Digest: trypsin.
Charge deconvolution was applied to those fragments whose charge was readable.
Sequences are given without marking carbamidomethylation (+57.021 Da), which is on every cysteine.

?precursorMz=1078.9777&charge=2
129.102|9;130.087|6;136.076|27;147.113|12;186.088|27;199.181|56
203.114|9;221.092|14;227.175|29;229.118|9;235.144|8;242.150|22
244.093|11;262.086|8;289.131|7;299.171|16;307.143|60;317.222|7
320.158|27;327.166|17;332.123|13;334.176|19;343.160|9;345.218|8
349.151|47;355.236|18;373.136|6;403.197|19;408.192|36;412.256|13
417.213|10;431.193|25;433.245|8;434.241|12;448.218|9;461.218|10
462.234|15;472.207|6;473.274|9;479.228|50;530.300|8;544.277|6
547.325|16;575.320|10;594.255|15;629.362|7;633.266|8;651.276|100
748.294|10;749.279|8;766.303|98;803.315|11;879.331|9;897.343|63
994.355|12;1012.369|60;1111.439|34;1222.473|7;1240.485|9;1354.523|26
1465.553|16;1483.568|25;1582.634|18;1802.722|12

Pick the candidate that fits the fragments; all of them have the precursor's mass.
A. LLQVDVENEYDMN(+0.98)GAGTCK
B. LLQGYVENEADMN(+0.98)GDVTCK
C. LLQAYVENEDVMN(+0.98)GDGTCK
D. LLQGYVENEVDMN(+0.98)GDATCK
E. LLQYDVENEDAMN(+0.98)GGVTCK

Best fit: D
Matched ions (b and y): 6 for A, 13 for B, 6 for C, 19 for D and 6 for E.

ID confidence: confident, 99%
Ions assigned:
  147.113 y1+
  307.143 y2+
  408.192 y3+
  479.228 y4+
  594.255 y5+
  651.276 y6+
  766.303 y7+
  897.343 y8+
  1012.369 y9+
  1111.439 y10+
  1240.485 y11+
  1354.523 y12+
  1483.568 y13+
  1582.634 y14+
  1802.722 y16+
  227.175 b2+
  355.236 b3+
  412.256 b4+
  575.320 b5+
  129.102 y1-H2O+
  130.087 y1-NH3+
  289.131 y2-H2O+
  461.218 y4-H2O+
  633.266 y6-H2O+
  748.294 y7-H2O+
  749.279 y7-NH3+
  879.331 y8-H2O+
  994.355 y9-H2O+
  1222.473 y11-H2O+
  1465.553 y13-H2O+
  199.181 a2+
  547.325 a5+
  186.088 int. QG
  221.092 int. GY
  229.118 int. VE
  242.150 int. LQ
  244.093 int. EN
  262.086 int. TC
  299.171 int. LQG
  320.158 int. GYV
  343.160 int. VEN
  349.151 int. QGY
  373.136 int. ENE
  448.218 int. QGYV
  462.234 int. LQGY
  472.207 int. VENE
  136.076 Y immonium